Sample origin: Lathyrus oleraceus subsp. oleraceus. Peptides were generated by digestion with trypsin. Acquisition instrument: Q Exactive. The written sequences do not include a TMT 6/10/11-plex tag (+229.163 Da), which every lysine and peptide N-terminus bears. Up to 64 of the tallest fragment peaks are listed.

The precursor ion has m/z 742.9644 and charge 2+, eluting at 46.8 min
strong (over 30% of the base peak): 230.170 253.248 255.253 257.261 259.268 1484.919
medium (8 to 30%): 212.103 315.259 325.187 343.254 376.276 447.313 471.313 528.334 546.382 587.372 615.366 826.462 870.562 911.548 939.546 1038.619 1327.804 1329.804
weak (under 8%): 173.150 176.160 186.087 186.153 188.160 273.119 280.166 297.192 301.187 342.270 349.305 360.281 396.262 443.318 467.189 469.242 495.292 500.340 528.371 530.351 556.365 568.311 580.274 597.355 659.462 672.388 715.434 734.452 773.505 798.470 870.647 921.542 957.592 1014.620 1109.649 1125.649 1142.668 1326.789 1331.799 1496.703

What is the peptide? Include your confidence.
#1 IQGSPNIVAK (confidence 0.99)

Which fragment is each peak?
tag ion 230.17
internal QGS 273.12
a1 315.26
internal PNI 325.19
b1 343.25
y1 376.28
a2 443.32
y2 447.31
b2 471.31
internal PNIVA 495.29
a3 500.34
b3 528.33
y3-H2O 528.37
y3 546.38
a4 587.37
b4-H2O 597.36
b4 615.37
y4 659.46
p-NH3(2+) 734.45
y5 773.51
a6 798.47
b6 826.46
y6 870.56
a7 911.55
b7-H2O 921.54
b7 939.55
y7 957.59
y8 1014.62
b8 1038.62
b9 1109.65
y9-NH3 1125.65
y9 1142.67
p 1484.92

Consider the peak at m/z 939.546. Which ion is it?
m/z 939.546 corresponds to b7, i.e. the first 7 residues (IQGSPNI), charge 1+.